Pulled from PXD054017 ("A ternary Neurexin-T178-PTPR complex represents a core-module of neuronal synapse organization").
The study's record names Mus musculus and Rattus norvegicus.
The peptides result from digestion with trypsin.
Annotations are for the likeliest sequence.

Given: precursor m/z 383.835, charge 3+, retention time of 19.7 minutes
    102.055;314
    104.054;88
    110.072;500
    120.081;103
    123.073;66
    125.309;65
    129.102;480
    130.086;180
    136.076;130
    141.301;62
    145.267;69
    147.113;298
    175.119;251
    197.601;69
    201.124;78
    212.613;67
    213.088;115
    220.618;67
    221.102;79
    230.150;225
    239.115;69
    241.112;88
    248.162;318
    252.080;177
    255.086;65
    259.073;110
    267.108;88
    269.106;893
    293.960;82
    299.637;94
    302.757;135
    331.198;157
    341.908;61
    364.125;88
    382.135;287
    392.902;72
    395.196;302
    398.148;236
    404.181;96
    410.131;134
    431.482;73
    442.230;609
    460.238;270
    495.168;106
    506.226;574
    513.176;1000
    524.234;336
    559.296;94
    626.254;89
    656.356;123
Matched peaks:
- 147.113: y1 +K
- 248.162: y2 +T
- 395.196: y3 +M[+15.9949]
- 524.234: y4 +E
- 269.106: b2 +MH
- 398.148: b3 +E
- 513.176: b4 +D
- 626.254: b5 +I
- 129.102: y1-H2O
- 130.086: y1-NH3
- 230.150: y2-H2O
- 331.198: y3-CH4SO
- 460.238: y4-CH4SO
- 506.226: y4-H2O
- 495.168: b4-H2O
- 241.112: a2
- 239.115: int HE-CO
- 267.108: int HE
- 364.125: int HED-H2O
- 382.135: int HED
- 102.055: E immonium
- 104.054: M immonium
- 110.072: H immonium
Peptide candidates:
1. MHEDIEM[+15.9949]TK: 0.99
Formula: C46H76N12O18S2
Theoretical neutral mass: 1148.4842 Da
Matched intensity: 69%
Bonds covered: 7 of 8
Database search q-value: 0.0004
Precursor neutral mass: 1148.483 Da
Order not shown by the fragments: M1-H2